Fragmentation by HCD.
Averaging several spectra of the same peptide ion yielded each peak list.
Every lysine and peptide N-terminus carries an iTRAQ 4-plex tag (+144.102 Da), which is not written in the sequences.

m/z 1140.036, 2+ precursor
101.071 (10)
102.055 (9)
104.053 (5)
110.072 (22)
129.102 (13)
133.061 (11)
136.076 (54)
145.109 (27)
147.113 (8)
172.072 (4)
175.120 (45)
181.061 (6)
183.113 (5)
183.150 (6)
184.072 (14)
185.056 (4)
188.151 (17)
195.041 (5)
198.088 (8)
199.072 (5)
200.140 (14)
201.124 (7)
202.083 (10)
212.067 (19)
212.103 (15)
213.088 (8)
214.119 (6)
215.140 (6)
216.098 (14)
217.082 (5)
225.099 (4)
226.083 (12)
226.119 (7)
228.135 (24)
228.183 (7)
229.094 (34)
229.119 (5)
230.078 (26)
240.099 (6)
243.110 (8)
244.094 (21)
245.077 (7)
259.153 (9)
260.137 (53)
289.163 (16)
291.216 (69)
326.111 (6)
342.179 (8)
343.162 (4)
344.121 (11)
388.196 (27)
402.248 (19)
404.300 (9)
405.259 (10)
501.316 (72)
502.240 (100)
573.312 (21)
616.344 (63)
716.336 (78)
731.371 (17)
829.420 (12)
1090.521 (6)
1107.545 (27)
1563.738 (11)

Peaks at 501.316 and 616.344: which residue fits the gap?
For a gap of 115.028, the match is aspartate (D), with residue mass 115.027.

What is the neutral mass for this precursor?
2278.057 Da [(m/z − 1.00728) × 2].

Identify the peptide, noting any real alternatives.
  DQNVDLNNDNYVDDVINR | 0.99

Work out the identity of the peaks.
y1 at 175.120; y2 at 289.163; y3 at 402.248; y4 at 501.316; y5 at 616.344; y6 at 731.371; y9 at 1107.545; y13 at 1563.738; b1 at 260.137; b2 at 388.196; b3 at 502.240; b5 at 716.336; b6 at 829.420; y9-NH3 at 1090.521; LN-CO internal at 200.140; DL-CO internal at 201.124; ND-CO internal at 202.083; NV internal at 214.119; LN internal at 228.135; NN internal at 229.094; DL internal at 229.119; ND internal at 230.078; QN internal at 243.110; QNV internal at 342.179; DLN internal at 343.162; NND internal at 344.121; imm. Q at 101.071; imm. Y at 136.076; intact tag at 145.109

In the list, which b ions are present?
b1, b2, b3, b5 and b6.

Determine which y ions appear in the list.
y1, y2, y3, y4, y5, y6, y9 and y13.

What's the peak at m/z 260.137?
The peak at m/z 260.137 is b1: the first residue (D), charge 1+.